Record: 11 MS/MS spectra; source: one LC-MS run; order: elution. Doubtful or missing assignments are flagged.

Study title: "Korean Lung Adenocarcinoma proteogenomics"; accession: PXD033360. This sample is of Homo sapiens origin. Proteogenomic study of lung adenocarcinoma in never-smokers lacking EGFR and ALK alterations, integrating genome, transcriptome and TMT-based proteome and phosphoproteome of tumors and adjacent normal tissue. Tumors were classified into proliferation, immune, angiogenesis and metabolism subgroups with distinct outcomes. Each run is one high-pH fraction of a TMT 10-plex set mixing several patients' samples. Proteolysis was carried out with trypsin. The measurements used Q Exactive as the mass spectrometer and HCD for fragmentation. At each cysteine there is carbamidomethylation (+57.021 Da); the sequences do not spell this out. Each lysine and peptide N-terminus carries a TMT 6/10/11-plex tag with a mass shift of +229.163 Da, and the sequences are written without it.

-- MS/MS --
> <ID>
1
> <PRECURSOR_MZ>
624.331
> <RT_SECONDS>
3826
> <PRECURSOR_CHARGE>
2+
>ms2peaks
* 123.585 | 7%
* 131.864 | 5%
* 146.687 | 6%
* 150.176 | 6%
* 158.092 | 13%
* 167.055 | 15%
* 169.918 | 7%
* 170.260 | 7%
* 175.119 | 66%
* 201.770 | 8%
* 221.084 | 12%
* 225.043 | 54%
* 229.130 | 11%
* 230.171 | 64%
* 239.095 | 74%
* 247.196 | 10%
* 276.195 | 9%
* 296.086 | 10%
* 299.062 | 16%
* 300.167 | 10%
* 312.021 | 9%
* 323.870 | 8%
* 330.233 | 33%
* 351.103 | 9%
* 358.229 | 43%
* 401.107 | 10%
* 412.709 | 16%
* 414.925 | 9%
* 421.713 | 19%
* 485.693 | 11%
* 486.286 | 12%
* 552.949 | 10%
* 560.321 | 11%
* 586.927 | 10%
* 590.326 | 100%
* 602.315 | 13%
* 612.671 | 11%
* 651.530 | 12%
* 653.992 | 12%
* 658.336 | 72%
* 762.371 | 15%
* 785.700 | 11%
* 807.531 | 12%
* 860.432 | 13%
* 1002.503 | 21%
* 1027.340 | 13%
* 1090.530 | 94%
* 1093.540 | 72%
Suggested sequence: QQGDTTAAAR - 85%
Modifications: only the fixed ones
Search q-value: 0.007
Order taken from the database: G3-D4
Peak identities: 158.092 (y1-17), 175.119 (y1), 229.130 (y2-17), 230.171 (intact tag), 300.167 (y3-17), 330.233 (a1), 358.229 (b1), 486.286 (b2), 590.326 (y6), 658.336 (b4), 762.371 (y8), 860.432 (b6), 1002.503 (b8)

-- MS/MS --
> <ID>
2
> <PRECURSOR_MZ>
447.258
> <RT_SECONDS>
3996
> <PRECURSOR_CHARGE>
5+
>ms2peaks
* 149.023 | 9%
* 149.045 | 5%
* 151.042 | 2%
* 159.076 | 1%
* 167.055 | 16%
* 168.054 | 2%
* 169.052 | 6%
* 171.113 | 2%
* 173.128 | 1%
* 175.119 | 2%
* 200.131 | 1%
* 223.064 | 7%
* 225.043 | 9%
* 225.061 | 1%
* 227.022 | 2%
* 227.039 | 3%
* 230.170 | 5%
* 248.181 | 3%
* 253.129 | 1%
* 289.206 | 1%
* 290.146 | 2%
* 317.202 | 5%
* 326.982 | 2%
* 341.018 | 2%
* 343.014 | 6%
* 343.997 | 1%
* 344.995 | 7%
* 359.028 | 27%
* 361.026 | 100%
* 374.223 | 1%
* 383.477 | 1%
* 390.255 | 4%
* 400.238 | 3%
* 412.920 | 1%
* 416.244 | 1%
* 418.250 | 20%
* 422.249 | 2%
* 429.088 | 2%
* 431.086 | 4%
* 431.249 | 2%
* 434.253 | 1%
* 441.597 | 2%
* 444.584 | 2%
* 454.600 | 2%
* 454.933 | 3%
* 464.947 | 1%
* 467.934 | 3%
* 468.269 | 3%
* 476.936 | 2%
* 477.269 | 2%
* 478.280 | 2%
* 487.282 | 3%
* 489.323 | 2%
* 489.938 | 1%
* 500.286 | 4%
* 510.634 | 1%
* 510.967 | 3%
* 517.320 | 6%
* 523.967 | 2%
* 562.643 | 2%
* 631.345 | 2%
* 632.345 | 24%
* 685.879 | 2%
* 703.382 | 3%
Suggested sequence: no reliable match

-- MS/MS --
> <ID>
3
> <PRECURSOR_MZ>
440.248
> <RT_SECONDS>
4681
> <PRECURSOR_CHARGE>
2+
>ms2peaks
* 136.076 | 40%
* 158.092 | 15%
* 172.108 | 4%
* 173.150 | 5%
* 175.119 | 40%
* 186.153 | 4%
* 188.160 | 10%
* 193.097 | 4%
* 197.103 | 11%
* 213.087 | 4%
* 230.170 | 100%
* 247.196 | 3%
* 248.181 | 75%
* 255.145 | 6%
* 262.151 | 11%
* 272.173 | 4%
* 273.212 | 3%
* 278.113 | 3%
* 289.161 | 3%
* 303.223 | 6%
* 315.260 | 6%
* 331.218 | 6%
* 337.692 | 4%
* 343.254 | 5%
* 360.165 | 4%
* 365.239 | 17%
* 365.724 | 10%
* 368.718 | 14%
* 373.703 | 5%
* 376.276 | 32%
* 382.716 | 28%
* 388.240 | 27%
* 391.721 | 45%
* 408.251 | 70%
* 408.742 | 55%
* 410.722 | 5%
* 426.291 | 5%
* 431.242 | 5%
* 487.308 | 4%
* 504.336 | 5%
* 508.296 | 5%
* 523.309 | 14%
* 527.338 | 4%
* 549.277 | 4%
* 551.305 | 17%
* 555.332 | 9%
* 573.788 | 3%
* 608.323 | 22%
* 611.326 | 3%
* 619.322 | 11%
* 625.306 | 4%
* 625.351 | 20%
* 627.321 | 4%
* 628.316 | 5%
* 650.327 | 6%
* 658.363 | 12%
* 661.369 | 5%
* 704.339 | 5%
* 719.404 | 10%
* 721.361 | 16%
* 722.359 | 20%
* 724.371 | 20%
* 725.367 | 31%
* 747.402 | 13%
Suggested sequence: no confident match

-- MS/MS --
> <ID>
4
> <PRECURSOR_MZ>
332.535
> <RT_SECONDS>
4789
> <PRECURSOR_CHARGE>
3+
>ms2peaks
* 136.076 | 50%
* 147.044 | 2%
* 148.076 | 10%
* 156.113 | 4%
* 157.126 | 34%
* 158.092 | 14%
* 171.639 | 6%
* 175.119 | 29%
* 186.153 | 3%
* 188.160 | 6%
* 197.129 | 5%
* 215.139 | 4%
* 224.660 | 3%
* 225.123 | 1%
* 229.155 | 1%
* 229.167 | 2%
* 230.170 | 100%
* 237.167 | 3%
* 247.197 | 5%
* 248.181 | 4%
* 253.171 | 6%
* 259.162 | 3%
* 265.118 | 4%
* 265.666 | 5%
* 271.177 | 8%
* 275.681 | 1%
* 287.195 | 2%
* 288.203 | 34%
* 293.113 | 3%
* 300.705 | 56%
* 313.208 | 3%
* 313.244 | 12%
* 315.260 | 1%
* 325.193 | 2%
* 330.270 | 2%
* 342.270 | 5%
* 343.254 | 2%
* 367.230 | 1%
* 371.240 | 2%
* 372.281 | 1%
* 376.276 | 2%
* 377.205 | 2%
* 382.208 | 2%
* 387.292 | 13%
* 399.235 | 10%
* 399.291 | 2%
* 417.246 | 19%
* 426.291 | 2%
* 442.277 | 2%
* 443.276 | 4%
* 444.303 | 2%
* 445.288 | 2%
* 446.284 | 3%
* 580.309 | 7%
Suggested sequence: unassigned

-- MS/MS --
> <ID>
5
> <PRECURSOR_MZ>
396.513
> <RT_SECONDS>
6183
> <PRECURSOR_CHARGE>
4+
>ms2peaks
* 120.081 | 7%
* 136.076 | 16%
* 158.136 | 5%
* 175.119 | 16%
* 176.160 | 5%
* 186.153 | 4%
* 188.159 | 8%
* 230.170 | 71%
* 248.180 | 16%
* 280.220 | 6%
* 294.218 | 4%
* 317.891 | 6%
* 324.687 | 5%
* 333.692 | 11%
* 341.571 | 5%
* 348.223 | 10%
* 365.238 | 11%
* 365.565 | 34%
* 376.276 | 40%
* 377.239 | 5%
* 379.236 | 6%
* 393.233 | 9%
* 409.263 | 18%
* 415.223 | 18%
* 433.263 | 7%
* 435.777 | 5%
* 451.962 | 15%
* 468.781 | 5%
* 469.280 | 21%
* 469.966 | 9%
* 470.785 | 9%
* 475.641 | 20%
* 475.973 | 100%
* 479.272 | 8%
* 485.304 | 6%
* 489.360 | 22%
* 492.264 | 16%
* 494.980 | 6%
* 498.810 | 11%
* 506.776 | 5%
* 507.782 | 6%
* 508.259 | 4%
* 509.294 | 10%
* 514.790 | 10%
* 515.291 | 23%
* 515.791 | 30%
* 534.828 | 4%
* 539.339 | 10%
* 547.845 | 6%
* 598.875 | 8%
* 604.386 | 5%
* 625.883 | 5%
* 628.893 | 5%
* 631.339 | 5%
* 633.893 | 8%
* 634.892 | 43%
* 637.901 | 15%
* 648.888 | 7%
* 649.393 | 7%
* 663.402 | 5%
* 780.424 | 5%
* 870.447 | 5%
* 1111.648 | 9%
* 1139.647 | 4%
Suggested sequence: unassigned

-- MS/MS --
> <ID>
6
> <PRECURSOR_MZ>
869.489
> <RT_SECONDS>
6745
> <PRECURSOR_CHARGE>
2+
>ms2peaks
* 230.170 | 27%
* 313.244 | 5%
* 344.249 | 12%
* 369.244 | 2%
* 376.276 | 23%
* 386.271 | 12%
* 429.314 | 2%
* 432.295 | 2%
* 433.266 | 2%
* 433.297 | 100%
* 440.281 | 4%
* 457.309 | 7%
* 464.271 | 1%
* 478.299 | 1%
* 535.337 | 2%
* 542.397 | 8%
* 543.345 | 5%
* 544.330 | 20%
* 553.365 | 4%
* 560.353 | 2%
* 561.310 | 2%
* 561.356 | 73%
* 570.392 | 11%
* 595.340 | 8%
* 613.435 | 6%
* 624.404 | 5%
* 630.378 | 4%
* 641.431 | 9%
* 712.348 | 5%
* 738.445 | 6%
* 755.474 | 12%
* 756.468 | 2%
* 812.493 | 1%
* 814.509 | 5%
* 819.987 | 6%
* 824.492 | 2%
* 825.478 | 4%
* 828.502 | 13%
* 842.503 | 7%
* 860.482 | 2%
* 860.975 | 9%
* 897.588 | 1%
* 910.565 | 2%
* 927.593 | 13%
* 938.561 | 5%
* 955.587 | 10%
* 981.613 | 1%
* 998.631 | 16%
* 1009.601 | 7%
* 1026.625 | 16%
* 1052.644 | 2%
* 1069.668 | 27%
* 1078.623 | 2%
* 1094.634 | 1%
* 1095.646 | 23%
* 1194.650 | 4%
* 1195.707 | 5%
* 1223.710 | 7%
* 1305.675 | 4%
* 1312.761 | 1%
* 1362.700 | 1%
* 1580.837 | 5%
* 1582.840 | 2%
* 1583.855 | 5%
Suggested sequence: no reliable match

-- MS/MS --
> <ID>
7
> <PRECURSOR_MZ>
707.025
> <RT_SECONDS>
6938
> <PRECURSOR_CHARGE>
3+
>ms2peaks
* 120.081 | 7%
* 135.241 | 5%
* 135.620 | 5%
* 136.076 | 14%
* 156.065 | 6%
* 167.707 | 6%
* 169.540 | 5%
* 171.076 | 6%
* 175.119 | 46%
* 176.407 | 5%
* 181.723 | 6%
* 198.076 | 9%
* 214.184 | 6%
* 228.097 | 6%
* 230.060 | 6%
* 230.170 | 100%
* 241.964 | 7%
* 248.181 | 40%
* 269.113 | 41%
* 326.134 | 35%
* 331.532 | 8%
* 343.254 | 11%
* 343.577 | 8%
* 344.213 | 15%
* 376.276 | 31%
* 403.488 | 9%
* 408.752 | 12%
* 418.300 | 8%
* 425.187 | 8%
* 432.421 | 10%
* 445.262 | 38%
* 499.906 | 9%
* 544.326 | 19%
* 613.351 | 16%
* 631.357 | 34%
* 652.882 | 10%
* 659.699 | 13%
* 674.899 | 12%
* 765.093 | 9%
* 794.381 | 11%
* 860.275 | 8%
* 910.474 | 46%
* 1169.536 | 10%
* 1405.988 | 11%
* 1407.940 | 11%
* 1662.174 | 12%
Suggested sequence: no peptide assigned

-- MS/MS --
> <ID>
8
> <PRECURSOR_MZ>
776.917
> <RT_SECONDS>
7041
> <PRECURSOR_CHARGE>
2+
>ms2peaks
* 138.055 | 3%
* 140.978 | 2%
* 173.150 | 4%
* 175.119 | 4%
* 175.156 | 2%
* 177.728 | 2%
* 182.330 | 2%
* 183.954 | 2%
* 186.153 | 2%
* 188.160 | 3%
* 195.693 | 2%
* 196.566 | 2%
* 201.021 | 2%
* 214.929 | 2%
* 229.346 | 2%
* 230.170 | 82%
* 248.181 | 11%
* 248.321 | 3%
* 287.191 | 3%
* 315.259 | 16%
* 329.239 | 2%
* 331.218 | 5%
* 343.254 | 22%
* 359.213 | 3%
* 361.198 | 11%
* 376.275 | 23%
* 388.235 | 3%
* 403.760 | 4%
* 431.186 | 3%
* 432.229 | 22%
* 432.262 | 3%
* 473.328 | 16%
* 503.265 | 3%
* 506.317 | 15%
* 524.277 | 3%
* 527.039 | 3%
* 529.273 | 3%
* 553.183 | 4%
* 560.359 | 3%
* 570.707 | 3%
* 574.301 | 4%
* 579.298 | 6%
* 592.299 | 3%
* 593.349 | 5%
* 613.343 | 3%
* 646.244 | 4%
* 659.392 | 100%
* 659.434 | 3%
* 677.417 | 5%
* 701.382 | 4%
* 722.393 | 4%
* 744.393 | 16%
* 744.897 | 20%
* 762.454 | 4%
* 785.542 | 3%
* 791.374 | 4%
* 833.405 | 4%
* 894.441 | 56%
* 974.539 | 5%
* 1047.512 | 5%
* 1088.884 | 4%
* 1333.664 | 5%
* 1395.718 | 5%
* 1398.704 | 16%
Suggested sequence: LYSEGDPGEK - 65%
Peak identities: 230.170 (intact tag), 315.259 (a1), 343.254 (b1), 376.275 (y1), 506.317 (b2), 593.349 (b3), 659.392 (y4), 722.393 (b4), 894.441 (b6), 1047.512 (y8)

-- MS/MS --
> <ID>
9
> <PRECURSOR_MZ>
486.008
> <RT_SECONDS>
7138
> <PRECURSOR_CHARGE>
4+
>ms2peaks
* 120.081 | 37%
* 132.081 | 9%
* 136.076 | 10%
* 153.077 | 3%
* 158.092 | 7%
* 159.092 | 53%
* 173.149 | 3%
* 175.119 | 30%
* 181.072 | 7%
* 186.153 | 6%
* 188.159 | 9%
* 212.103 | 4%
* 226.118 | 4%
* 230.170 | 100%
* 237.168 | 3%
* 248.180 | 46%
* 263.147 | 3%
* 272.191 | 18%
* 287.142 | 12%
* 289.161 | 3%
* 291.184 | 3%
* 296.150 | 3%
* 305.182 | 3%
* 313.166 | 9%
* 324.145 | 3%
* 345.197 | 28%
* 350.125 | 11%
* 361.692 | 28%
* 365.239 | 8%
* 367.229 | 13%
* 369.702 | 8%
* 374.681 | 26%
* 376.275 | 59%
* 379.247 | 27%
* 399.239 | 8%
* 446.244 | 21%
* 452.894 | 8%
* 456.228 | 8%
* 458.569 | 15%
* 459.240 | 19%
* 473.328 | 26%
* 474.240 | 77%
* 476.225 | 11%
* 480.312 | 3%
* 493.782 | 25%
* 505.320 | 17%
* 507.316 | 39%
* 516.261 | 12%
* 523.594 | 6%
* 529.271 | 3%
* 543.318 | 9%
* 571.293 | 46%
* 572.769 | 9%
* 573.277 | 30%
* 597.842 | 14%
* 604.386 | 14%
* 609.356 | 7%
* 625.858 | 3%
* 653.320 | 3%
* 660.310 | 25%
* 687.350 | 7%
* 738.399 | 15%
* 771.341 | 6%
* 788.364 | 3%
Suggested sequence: none found

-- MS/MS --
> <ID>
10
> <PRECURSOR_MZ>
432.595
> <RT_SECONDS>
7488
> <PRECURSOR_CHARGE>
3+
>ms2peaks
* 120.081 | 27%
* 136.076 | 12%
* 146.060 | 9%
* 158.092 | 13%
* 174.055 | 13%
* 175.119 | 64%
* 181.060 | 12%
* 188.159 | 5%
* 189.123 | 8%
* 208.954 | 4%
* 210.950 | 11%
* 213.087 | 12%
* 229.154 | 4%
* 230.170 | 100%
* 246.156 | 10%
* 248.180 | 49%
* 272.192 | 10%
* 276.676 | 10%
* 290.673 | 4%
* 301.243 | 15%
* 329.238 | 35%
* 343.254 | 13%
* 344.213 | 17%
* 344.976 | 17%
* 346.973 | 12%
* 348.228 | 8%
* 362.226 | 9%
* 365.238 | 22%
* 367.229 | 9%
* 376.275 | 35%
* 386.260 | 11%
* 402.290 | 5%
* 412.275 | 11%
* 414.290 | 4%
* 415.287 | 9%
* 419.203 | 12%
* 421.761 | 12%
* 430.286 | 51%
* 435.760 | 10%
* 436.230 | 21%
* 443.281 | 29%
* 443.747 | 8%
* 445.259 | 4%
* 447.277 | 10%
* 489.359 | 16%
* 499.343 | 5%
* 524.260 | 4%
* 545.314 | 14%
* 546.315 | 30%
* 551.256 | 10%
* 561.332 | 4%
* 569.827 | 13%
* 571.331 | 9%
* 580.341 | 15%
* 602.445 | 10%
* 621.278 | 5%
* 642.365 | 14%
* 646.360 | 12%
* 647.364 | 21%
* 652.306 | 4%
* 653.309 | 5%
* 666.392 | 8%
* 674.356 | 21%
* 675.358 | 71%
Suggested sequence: none found

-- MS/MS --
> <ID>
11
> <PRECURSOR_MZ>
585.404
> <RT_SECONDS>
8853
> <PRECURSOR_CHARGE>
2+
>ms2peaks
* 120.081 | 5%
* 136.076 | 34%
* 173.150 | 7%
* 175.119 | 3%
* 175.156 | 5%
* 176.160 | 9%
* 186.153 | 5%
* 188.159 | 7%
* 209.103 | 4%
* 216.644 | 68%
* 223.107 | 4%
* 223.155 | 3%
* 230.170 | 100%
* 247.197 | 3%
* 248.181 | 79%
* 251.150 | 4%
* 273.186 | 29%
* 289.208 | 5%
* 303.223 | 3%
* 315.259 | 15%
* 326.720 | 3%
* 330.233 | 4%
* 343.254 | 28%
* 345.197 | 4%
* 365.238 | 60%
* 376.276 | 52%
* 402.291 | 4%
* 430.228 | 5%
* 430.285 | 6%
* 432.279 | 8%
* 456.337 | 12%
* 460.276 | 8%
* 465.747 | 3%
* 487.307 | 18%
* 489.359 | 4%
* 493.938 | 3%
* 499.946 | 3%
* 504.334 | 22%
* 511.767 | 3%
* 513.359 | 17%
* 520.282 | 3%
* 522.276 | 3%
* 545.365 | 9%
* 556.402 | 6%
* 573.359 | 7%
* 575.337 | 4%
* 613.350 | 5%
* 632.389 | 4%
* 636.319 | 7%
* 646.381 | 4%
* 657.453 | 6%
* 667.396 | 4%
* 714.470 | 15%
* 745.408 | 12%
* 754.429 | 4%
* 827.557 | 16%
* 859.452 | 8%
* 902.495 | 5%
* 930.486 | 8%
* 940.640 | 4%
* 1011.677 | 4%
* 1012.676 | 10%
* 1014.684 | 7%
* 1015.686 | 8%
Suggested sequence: LLGAPLK - 45% / LIGAPLK - 5%
The sequence fits with Ile and with Leu.
Peak identities for the leading candidate: 230.170 (intact tag), 315.259 (a1), 343.254 (b1), 376.276 (y1), 456.337 (b2), 489.359 (y2), 513.359 (b3), 657.453 (y4), 714.470 (y5), 827.557 (y6)